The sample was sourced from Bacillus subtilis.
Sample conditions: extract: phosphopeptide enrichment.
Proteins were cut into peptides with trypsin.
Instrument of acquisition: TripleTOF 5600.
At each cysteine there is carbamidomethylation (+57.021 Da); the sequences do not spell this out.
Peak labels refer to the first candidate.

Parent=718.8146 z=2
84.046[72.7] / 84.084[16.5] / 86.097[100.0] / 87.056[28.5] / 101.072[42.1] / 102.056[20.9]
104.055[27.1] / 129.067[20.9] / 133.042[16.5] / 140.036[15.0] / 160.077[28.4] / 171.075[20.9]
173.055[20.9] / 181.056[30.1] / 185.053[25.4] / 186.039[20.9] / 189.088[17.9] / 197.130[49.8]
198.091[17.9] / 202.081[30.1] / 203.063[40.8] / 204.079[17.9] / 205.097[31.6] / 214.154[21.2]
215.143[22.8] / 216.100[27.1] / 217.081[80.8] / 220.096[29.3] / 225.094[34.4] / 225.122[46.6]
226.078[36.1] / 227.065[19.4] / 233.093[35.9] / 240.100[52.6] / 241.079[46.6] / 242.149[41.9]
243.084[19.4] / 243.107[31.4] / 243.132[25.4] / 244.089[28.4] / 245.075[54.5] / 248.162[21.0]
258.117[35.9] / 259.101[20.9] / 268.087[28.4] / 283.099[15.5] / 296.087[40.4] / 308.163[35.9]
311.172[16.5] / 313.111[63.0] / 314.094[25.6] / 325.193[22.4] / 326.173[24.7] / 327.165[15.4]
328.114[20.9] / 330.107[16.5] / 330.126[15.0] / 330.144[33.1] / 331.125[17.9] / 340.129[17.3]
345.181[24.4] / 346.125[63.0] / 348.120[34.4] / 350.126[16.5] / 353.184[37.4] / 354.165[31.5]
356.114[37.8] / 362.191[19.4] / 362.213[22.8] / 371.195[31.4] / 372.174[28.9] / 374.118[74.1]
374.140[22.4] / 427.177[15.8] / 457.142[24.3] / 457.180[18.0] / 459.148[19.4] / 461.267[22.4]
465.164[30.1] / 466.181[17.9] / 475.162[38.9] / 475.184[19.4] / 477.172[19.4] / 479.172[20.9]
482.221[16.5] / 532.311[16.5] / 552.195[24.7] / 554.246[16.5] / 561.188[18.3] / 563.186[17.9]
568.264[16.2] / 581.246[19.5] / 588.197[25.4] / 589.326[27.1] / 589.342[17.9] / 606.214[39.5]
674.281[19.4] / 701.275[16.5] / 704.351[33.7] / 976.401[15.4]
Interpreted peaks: {"220.096": "y2", "233.093": "b2", "348.120": "b3", "477.172": "b4", "606.214": "b5", "976.401": "b8", "202.081": "y2-H2O", "203.063": "y2-NH3", "330.144": "y3-H2O", "331.125": "y3-NH3", "330.107": "b3-H2O", "459.148": "b4-H2O", "588.197": "b5-H2O", "701.275": "b6-H2O", "205.097": "a2", "84.046": "Imm-E-H2O", "86.097": "Imm-L/I", "87.056": "Imm-N", "101.072": "Imm-Q", "102.056": "Imm-E", "104.055": "Imm-M"}
Match: MTDEEIEQLQNS
Probability correct: 0.98
Chemical formula: C57H93N15O26S
Calculated mass: 1435.6137 Da
Explained intensity: 24%
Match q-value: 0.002
Measured neutral mass: 1435.615 Da